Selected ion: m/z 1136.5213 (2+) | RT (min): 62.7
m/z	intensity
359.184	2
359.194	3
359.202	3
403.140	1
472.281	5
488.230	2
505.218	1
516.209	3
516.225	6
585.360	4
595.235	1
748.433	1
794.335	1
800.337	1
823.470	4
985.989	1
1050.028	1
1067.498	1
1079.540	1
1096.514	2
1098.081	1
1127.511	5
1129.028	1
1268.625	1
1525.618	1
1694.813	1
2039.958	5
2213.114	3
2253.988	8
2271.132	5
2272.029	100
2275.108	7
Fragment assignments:
- 359.194: y3 +PDK
- 472.281: y4 +L
- 585.360: y5 +L
- 748.433: y6 +Y
- 403.140: b4
- 516.225: b5 +I
- 488.230: a5
- 1127.511: parent-H2O²⁺
- 2272.029: parent
Peptide call: C(+57.02)ANGIGGYC(+57.02)DN(+0.98)VLEYLLPDK 0.40; C(+57.02)ANGIGGYC(+57.02)DNVLEYLLPDK selected as M+1 0.40
The 1 Da shift has two readings: isotope or deamidation.
Source protein: GEVED domain-containing protein (D1632_15945, A0A3M7LAN5)

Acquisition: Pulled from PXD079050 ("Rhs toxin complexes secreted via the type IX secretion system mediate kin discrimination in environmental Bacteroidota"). The specimen is from Chryseobacterium nematophagum. Recorded for this sample: material: culture supernatant (secreted proteins); genotype: wild type; time: overnight culture; extract: TCA precipitation. enzyme=trypsin. What were the spectra measured on? timsTOF HT.